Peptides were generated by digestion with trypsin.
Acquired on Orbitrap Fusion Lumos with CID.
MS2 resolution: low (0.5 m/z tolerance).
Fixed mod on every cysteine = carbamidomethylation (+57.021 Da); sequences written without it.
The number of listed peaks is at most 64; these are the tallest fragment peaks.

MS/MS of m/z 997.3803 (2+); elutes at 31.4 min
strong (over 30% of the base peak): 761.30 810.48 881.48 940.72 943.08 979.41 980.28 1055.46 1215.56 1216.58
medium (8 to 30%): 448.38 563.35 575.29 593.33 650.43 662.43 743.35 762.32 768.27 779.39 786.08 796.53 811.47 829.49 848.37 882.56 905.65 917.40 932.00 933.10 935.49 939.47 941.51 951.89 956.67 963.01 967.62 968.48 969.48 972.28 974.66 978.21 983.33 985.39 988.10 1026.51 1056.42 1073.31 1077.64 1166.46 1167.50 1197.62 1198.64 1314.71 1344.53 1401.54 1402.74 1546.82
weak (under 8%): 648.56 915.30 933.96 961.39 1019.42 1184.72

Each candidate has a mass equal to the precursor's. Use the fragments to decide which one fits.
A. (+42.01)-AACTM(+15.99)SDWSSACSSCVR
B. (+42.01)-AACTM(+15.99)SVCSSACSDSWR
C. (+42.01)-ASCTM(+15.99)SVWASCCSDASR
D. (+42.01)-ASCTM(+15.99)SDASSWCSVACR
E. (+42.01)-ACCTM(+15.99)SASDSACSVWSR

B = (+42.01)-AACTM(+15.99)SVCSSACSDSWR.

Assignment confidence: 99%
Peak annotations:
y3	448.38
y4	563.35
b5-H2O	575.29
b5	593.33
y5	650.43
b6-H2O	662.43
b7-H2O	761.30
b7-H2O M+1	762.32
b7	779.39
y6	810.48
y6 M+1	811.47
y7	881.48
y7 M+1	882.56
y15^2	905.65
b8	939.47
y16^2	940.72
y8	968.48
y8 M+1	969.48
b9	1026.51
y9	1055.46
y9 M+1	1056.42
b11-H2O	1166.46
b11-H2O M+1	1167.50
b11	1184.72
y10	1215.56
y10 M+1	1216.58
y11	1314.71
b12	1344.53
y12	1401.54